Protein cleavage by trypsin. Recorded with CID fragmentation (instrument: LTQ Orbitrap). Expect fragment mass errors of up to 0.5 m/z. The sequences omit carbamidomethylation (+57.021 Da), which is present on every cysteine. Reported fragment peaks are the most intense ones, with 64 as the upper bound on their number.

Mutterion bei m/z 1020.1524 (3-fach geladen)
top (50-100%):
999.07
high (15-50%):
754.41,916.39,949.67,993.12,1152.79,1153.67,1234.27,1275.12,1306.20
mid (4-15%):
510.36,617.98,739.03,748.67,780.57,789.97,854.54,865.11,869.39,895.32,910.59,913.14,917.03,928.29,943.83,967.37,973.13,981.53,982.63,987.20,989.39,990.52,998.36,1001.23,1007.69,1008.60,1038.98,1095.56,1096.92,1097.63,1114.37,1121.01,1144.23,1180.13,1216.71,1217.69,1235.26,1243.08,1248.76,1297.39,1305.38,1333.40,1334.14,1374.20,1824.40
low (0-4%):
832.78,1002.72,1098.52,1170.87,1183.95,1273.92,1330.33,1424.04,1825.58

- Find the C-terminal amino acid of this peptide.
  Residue: arginine (R).

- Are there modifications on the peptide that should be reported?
  Yes, it is modified: oxidation on M13.

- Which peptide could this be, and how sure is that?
  VIVHNHATEISEM[Oxidation]TFVHDLDEDSFTR (almost certain)

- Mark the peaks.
  510.36	y4
754.41	y6 or b7-NH3
789.97	b14++
832.78	y21+++
869.39	y7
910.59	y23-H2O+++
913.14	b16++
916.39	y23+++
949.67	y24+++
973.13	y16++ or b17-NH3++
981.53	b17++
1001.23	b9
1038.98	b18++
1095.56	b19++
1114.37	b10
1152.79	b20++
1180.13	y20++
1217.69	b21++
1234.27	y10
1235.26	y10 13C
1248.76	y21++
1275.12	b22++
1333.40	y11
1374.20	y23++